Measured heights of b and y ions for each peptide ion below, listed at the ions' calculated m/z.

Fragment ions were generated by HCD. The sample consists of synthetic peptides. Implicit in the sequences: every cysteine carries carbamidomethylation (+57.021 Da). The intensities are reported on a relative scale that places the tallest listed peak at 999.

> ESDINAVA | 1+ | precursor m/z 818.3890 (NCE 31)
332.109	999	b3
445.193	180	b4
559.236	210	b5
630.273	909	b6
729.341	140	b7

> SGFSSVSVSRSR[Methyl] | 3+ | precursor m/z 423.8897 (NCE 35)
145.061	110	b2
189.135	140	y1
276.167	50	y2
292.129	30	b3
309.688	10	y5(2+)
353.204	130	y6(2+)
402.738	130	y7(2+)
446.254	400	y8(2+)
489.770	999	y9(2+)
519.300	30	y4
563.304	260	y10(2+)
591.815	150	y11(2+)
618.368	20	y5
705.400	90	y6
804.469	10	y7
891.501	10	y8

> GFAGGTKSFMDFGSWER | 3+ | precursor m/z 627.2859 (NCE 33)
175.119	270	y1
205.097	779	b2
276.134	140	b3
304.162	90	y2
391.185	50	y6(2+)
490.241	170	y3
577.273	250	y4
634.294	999	y5
695.316	150	y11(2+)
695.808	60	b14(2+)
706.352	60	b8
745.840	60	y12(2+)
774.351	60	y13(2+)
781.363	759	y6
802.862	230	y14(2+)
838.380	500	y15(2+)
853.420	120	b9
896.390	599	y7
1027.430	280	y8
1099.488	140	b11
1174.499	280	y9
1261.531	509	y10
1389.626	50	y11

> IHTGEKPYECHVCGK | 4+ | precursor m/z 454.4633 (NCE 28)
147.113	40	y1
204.134	60	y2
232.120	10	y4(2+)
251.150	470	b2
300.650	50	y5(2+)
352.198	60	b3
364.165	230	y3
380.665	150	y6(2+)
382.208	10	b7(2+)
383.832	450	y9(3+)
409.219	20	b4
426.530	20	y10(3+)
445.186	30	y7(2+)
451.540	30	b11(3+)
463.233	190	y4
488.552	110	y12(3+)
522.234	999	y13(3+)
526.718	200	y8(2+)
528.261	10	b9(2+)
537.906	10	b13(3+)
538.262	130	b5
556.913	50	b14(3+)
567.921	430	y14(3+)
575.244	759	y9(2+)
600.292	70	y5
608.277	20	b10(2+)
639.292	60	y10(2+)
666.357	40	b6
676.806	30	b11(2+)
703.813	20	y11(2+)
732.324	80	y12(2+)
760.323	60	y6
782.848	30	y13(2+)
889.365	60	y7
1052.429	40	y8
1149.482	40	y9

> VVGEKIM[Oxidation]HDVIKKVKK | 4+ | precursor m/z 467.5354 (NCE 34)
147.113	210	y1
199.144	220	b2
275.208	90	y2
315.737	20	y5(2+)
372.279	30	y6(2+)
374.276	60	y3
421.813	100	y7(2+)
479.326	40	y8(2+)
494.978	120	y12(3+)
502.371	90	y4
513.258	50	b9(2+)
537.992	40	y13(3+)
547.856	80	y9(2+)
556.999	999	y14(3+)
590.022	370	y15(3+)
621.374	80	y10(2+)
630.466	100	y5
677.916	130	y11(2+)
741.963	80	y12(2+)
743.550	80	y6
747.429	30	b13(2+)
806.484	10	y13(2+)
834.995	50	y14(2+)
842.619	40	y7
957.646	30	y8
1094.704	10	y9

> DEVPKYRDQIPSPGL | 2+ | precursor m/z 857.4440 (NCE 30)
245.077	420	b2
286.176	999	y3
344.145	60	b3
373.208	70	y4
470.261	330	y5
566.275	30	b9(2+)
583.345	30	y6
622.817	50	b10(2+)
671.344	30	b11(2+)
685.875	280	y12(2+)
714.859	90	b12(2+)
735.409	40	y13(2+)
763.386	10	b13(2+)
791.897	20	b14(2+)
799.930	30	y14(2+)
888.457	20	b7
982.532	30	y9
1003.484	40	b8
1131.543	60	b9
1145.595	60	y10
1244.627	310	b10
1273.690	20	y11
1370.743	240	y12
1428.712	120	b12

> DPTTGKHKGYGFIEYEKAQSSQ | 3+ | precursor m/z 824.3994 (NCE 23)
147.076	749	y1
234.108	250	y2
645.317	749	b12(2+)
701.859	999	b13(2+)
766.381	749	b14(2+)
777.374	250	y7
847.912	250	b15(2+)
936.450	250	y16(2+)
940.437	500	y8
1029.008	250	y18(2+)
1069.480	500	y9
1076.029	250	b19(2+)
1163.061	500	b21(2+)